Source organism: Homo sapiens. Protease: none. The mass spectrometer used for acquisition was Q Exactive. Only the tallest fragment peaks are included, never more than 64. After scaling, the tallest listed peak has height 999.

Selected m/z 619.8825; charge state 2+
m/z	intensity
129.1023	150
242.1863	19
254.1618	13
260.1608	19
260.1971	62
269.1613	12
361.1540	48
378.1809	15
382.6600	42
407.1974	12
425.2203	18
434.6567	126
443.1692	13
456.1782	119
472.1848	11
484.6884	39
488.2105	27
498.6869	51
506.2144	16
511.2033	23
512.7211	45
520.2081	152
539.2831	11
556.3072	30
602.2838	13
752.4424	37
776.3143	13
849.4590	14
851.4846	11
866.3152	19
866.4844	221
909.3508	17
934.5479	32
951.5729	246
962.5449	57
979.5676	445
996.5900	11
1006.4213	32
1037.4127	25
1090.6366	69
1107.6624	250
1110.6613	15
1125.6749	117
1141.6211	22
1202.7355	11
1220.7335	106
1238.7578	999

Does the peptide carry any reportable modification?
Negative.

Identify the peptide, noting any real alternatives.
KPRLAGENLKL (prob. 99%)

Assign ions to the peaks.
- 242.1863: y2-H2O
- 260.1971: y2
- 752.4424: b7
- 849.4590: b8-NH3
- 866.4844: b8
- 951.5729: a9
- 962.5449: b9-NH3
- 979.5676: b9
- 996.5900: y9-NH3
- 1090.6366: b10-NH3
- 1107.6624: b10
- 1110.6613: y10
- 1238.7578: prec

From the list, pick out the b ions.
b7, b8, b9 and b10.